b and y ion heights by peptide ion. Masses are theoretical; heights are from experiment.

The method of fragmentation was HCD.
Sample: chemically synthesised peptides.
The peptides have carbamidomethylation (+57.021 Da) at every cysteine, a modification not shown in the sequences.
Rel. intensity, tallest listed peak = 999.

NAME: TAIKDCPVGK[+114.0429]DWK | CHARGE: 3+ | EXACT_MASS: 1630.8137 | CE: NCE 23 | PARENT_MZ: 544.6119
147.113 [50] y_1
173.092 [230] b_2
286.176 [30] b_3
333.192 [340] y_2
345.168 [50] b_6(2+)
345.682 [30] y_4(2+)
374.193 [90] y_5(2+)
393.694 [150] b_7(2+)
443.229 [140] b_8(2+)
448.219 [40] y_3
472.253 [130] y_7(2+)
529.298 [50] b_5
552.269 [70] y_8(2+)
592.808 [30] b_10(2+)
650.322 [500] b_11(2+)
673.830 [150] y_10(2+)
689.329 [310] b_6
730.372 [769] y_11(2+)
743.361 [50] b_12(2+)
747.378 [999] y_5
765.890 [140] y_12(2+)
846.447 [80] y_6
885.450 [80] b_8
942.471 [20] b_9
943.500 [40] y_7
//

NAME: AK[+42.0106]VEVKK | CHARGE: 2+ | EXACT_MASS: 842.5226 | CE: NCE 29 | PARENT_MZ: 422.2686
147.113 [400] y_1
242.150 [719] b_2
275.208 [240] y_2
341.218 [170] b_3
374.276 [220] y_3
386.750 [360] y_6(2+)
470.261 [130] b_4
503.319 [220] y_4
602.387 [999] y_5
772.493 [110] y_6
//

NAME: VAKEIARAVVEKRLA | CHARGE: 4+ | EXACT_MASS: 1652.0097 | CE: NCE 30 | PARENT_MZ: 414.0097
171.113 [120] b_2
299.208 [10] b_3
384.740 [130] b_7(2+)
409.263 [210] y_11(3+)
428.250 [50] b_4
452.277 [80] y_12(3+)
484.300 [30] b_13(3+)
494.975 [679] y_13(3+)
518.654 [999] y_14(3+)
519.327 [340] b_10(2+)
521.995 [50] b_14(3+)
541.334 [20] b_5
556.849 [20] y_10(2+)
613.391 [150] y_11(2+)
677.912 [539] y_12(2+)
741.959 [50] y_13(2+)
768.473 [20] b_7
//

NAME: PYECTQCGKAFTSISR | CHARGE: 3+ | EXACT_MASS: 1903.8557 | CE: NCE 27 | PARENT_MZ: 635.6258
175.119 [40] y_1
261.123 [270] b_2
262.151 [30] y_2
375.235 [20] y_3
390.166 [140] b_3
455.261 [30] y_8(2+)
462.267 [90] y_4
483.772 [30] y_9(2+)
550.197 [40] b_4
563.315 [170] y_5
563.787 [80] y_10(2+)
598.247 [90] b_10(2+)
627.817 [50] y_11(2+)
651.244 [20] b_5
671.781 [30] b_11(2+)
678.340 [170] y_12(2+)
710.383 [250] y_6
758.356 [430] y_13(2+)
779.303 [40] b_6
781.420 [320] y_7
822.877 [999] y_14(2+)
904.409 [699] y_15(2+)
909.515 [30] y_8
939.333 [20] b_7
966.537 [80] y_9
996.355 [30] b_8
1124.450 [10] b_9
1126.567 [80] y_10
1254.626 [20] y_11
1355.674 [20] y_12
//

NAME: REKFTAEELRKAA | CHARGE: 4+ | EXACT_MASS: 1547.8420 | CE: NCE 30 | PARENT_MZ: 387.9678
145.097 [360] y_3(2+)
161.092 [110] y_2
279.690 [529] y_5(2+)
281.161 [400] b_4(2+)
286.151 [340] b_2
289.187 [70] y_3
331.685 [90] b_5(2+)
344.211 [150] y_6(2+)
367.203 [50] b_6(2+)
379.208 [100] y_10(3+)
408.732 [410] y_7(2+)
414.246 [999] b_3
420.895 [70] b_10(3+)
431.725 [70] b_7(2+)
444.251 [799] y_8(2+)
463.593 [120] b_11(3+)
487.272 [250] b_12(3+)
494.775 [829] y_9(2+)
496.246 [50] b_8(2+)
558.372 [210] y_5
561.314 [130] b_4
568.309 [80] y_10(2+)
662.362 [30] b_5
687.415 [330] y_6
694.886 [30] b_11(2+)
816.457 [490] y_7
887.495 [160] y_8
988.542 [20] y_9
//

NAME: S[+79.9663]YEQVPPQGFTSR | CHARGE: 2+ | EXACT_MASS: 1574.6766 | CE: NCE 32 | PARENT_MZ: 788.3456
175.119 [20] y_1
331.069 [30] b_2
396.704 [10] y_7(2+)
445.230 [120] y_8(2+)
460.112 [50] b_3
567.289 [30] y_5
588.170 [40] b_4
687.239 [20] b_5
792.400 [50] y_7
889.453 [999] y_8
988.521 [80] y_9
1116.580 [70] y_10
//

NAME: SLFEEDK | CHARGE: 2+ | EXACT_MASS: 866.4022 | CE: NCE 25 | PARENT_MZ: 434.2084
201.123 [210] b_2
262.140 [40] y_2
334.150 [80] y_5(2+)
390.692 [30] y_6(2+)
391.182 [50] y_3
520.225 [110] y_4
667.293 [999] y_5
780.377 [20] y_6
//

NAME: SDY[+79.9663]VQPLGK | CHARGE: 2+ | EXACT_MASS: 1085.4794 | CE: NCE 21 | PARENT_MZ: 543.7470
147.113 [30] y_1
203.066 [180] b_2
204.134 [220] y_2
317.218 [30] y_3
414.271 [999] y_4
442.717 [20] y_7(2+)
446.096 [320] b_3
500.231 [150] y_8(2+)
542.330 [220] y_5
545.164 [320] b_4
641.398 [190] y_6
673.223 [460] b_5
770.276 [20] b_6
883.360 [130] b_7
884.428 [310] y_7
940.381 [30] b_8
999.455 [10] y_8
//

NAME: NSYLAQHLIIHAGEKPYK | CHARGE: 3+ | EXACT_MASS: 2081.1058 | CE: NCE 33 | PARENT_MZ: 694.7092
147.113 [583] y_1
202.082 [624] b_2
310.176 [208] y_2
365.146 [874] b_3
407.229 [999] y_3
465.246 [416] y_8(2+)
478.230 [208] b_4
535.324 [291] y_4
634.872 [125] y_11(2+)
677.325 [250] b_6
681.370 [83] b_12(2+)
703.401 [541] y_12(2+)
721.388 [416] y_6
767.430 [125] y_13(2+)
774.402 [83] b_14(2+)
792.425 [624] y_7
802.949 [416] y_14(2+)
859.491 [333] y_15(2+)
927.468 [208] b_8
929.484 [500] y_8
941.023 [208] y_16(2+)
984.539 [125] y_17(2+)
1040.552 [125] b_9
1042.568 [333] y_9
1153.636 [125] b_10
1155.652 [375] y_10
1268.736 [208] y_11
//